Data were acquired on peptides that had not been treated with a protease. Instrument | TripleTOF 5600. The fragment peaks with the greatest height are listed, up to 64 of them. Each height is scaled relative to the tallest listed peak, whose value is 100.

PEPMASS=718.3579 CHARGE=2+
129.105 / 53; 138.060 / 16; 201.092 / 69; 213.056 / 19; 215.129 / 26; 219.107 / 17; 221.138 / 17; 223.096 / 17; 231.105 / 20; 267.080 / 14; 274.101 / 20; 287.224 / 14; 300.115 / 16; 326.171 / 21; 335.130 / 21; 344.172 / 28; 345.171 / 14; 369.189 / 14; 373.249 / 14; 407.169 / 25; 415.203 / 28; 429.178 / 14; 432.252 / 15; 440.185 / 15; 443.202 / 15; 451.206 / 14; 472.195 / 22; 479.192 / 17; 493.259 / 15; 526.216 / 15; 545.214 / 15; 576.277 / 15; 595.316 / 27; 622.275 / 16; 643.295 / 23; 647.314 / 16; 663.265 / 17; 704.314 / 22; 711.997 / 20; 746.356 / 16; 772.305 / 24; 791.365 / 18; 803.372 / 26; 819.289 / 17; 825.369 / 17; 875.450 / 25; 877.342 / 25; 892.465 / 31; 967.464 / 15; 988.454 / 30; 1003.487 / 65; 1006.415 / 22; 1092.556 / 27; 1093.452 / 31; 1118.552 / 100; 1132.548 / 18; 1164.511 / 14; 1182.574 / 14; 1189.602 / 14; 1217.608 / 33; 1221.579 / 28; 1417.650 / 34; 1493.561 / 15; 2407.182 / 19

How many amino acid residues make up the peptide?
The peptide is 13 residues long.

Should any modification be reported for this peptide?
No, none.

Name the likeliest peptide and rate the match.
* LTEAQKGFQDVEA: 99%

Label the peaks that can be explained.
m/z 1092.556: y10
m/z 1221.579: y11
m/z 215.129: b2
m/z 344.172: b3
m/z 415.203: b4
m/z 875.450: b8
m/z 1003.487: b9
m/z 1118.552: b10
m/z 1217.608: b11
m/z 201.092: y2-18
m/z 326.171: b3-18
m/z 493.259: b9-18^2
m/z 1189.602: a11
m/z 472.195: int QDVE
m/z 345.171: b3 isotope

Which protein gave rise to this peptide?
Bone marrow stromal antigen 2 (BST2, Q10589), residues 74 to 86.

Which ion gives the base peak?
The signal at m/z 1118.552 is annotated b10: the first 10 residues (LTEAQKGFQD), charge 1+.

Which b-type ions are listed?
b2, b3, b4, b8, b9, b10 and b11.